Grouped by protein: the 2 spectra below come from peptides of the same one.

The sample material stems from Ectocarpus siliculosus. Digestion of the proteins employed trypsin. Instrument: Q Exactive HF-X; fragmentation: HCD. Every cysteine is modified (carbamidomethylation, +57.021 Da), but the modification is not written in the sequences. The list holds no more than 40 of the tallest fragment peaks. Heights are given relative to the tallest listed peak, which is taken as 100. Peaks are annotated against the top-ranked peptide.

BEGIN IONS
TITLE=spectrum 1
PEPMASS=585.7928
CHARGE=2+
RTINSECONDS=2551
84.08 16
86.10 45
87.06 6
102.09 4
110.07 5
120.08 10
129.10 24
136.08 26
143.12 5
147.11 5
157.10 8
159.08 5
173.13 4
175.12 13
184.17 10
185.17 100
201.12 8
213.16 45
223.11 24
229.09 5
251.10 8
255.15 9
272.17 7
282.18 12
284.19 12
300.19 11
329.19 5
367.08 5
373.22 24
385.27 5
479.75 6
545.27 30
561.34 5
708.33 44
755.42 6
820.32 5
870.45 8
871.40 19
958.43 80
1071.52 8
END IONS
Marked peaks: 86.10 -> immonium L/I | 136.08 -> immonium Y | 173.13 -> int. LS-CO | 175.12 -> y1 | 185.17 -> a2 | 201.12 -> int. LS | 213.16 -> b2 | 223.11 -> int. SY-CO | 251.10 -> int. SY | 255.15 -> y2-NH3 | 272.17 -> y2 | 282.18 -> b3-H2O | 300.19 -> b3 | 373.22 -> y3 | 545.27 -> y5 | 708.33 -> y6 | 871.40 -> y7 | 958.43 -> y8 | 1071.52 -> y9
ID: VLSYYGDTPR
Reliability: 99%
Competing matches: n/a

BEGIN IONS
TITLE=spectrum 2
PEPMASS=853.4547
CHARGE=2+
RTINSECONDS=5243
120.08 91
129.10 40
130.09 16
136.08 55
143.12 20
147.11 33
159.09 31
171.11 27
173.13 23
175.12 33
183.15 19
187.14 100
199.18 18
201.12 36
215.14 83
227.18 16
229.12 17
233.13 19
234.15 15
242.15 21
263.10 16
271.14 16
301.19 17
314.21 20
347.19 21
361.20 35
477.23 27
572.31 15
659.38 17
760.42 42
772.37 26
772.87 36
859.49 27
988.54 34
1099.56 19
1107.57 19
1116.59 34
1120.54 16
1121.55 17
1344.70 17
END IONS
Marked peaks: 120.08 -> immonium F | 129.10 -> y1-H2O | 130.09 -> y1-NH3 | 147.11 -> y1 | 173.13 -> int. VT-CO | 187.14 -> a2 | 201.12 -> int. VT | 215.14 -> b2 | 229.12 -> int. DL | 242.15 -> int. LQ | 263.10 -> int. FD | 347.19 -> y3 | 477.23 -> b4 | 572.31 -> b5-H2O | 659.38 -> y6 | 760.42 -> y7 | 859.49 -> y8 | 988.54 -> y9 | 1099.56 -> y10-NH3 | 1116.59 -> y10 | 1344.70 -> y12
ID: TLFDLQEVTAQIAEK
Reliability: 99%
Competing matches: n/a

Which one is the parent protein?
4-hydroxy-3-methylbut-2-en-1-yl diphosphate synthase (ferredoxin), chloroplastic (HDS, D7FRY5).

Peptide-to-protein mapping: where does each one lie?
VLSYYGDTPR (192-201), TLFDLQEVTAQIAEK (599-613).

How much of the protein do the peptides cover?
Of 695 residues, they cover 25 (4%).